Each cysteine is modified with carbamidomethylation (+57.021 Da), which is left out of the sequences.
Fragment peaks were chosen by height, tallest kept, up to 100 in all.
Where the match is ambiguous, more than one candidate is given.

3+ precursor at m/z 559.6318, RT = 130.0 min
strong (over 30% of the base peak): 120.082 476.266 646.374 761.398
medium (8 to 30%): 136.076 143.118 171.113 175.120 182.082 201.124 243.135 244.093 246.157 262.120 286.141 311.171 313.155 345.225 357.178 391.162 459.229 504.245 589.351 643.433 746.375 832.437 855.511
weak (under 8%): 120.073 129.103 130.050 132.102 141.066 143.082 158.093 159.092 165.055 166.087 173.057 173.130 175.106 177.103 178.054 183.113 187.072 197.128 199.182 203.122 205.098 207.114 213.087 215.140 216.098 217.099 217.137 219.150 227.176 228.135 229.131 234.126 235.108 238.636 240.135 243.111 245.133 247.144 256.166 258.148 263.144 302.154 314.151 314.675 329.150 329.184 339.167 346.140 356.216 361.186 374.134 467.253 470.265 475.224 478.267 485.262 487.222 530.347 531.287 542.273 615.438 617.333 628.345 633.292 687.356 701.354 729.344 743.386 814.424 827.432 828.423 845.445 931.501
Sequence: FNEILEVADGIMVAR, 99%
PTMs: none
Elemental formula: C74H121N19O23S
Precursor error: +7.9 ppm
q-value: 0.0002
From protein: Pyruvate kinase (NEMVEDRAFT_v1g157664, A7RER9)
Protein's organism: Nematostella vectensis
Labelled peaks:
120.08 → imm. F
143.12 → internal-VA-CO
158.09 → y1-NH3
171.11 → internal-VA
173.06 → internal-DG
175.12 → y1
187.07 → internal-AD
199.18 → internal-IL-CO
215.14 → internal-EI-CO
216.10 → internal-NE-CO
217.14 → internal-IM-CO
227.18 → internal-IL
229.13 → y2-NH3
234.13 → a2
238.64 → y4^2+
243.14 → internal-EI
244.09 → internal-NE
245.13 → internal-IM
246.16 → y2
262.12 → b2
286.14 → internal-VAD
302.15 → internal-GIM
339.17 → internal-NEI-H2O
345.23 → y3
357.18 → internal-NEI
374.13 → b3-NH3
391.16 → b3
470.27 → internal-NEIL
476.27 → y4
485.26 → internal-EILE
487.22 → b4-NH3
504.25 → b4
589.35 → y5
617.33 → b5
646.37 → y6
729.34 → b6-NH3
743.39 → y7-H2O
746.38 → b6
761.40 → y7
814.42 → y8-H2O
827.43 → b7-H2O
828.42 → b7-NH3
832.44 → y8
845.45 → b7
931.50 → y9

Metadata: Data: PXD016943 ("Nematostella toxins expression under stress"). Biological source: Nematostella vectensis. Three female polyps per tube frozen in liquid nitrogen, lysed in 8 M urea/400 mM ammonium bicarbonate, centrifuged, BCA assay; 10 µg protein analysed by LC-MS/MS on Q Exactive Plus, label-free quantification, technical triplicates. Digestion of the proteins employed trypsin. Fragmentation was carried out by HCD.